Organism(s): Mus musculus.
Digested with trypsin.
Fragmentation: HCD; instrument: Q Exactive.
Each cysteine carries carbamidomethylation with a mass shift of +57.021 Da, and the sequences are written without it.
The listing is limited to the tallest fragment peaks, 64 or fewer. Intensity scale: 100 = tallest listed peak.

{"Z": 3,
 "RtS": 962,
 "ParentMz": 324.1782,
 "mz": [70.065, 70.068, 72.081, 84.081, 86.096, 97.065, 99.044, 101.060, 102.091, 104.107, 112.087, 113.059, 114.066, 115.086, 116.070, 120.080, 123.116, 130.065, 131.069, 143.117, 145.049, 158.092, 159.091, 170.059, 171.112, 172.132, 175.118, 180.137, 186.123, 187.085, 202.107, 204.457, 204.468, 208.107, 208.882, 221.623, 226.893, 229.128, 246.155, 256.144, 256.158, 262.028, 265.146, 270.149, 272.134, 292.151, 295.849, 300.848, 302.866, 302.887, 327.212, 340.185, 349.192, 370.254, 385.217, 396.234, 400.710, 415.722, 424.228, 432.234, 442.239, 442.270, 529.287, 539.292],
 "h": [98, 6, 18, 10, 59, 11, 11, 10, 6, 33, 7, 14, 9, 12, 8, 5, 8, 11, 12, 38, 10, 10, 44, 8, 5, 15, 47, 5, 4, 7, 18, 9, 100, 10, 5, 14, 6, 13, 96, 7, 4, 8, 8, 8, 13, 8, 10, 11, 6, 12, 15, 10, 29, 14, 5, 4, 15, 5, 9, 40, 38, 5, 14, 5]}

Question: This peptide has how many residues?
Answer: 8 residues in total.

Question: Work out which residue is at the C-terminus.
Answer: Arginine [R].

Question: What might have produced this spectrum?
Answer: GLRDPWAR (confidence 99%)

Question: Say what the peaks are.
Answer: 70.065 = immonium P, 86.096 = immonium L/I, 112.087 = immonium R-17, 143.117 = a2, 158.092 = y1-17, 159.091 = immonium W, 171.112 = b2, 175.118 = y1, 208.107 = y3-17(2+), 221.623 = b4(2+), 229.128 = y2-17, 246.155 = y2, 265.146 = y4(2+), 270.149 = b5(2+), 272.134 = int. RD, 327.212 = b3, 385.217 = int. LRD, 400.710 = y6(2+), 424.228 = b4-18, 432.234 = y3, 442.239 = b4, 529.287 = y4, 539.292 = b5

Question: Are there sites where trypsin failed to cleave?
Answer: Missed cleavage count: 1; located after R3.

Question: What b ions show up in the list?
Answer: b2, b3, b4 and b5.

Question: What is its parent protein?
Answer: NADH dehydrogenase [ubiquinone] 1 beta subcomplex subunit 3 (Ndufb3, Q9CQZ6), residues 46 to 53.

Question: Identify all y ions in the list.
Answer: y1, y2, y3, y4 and y6.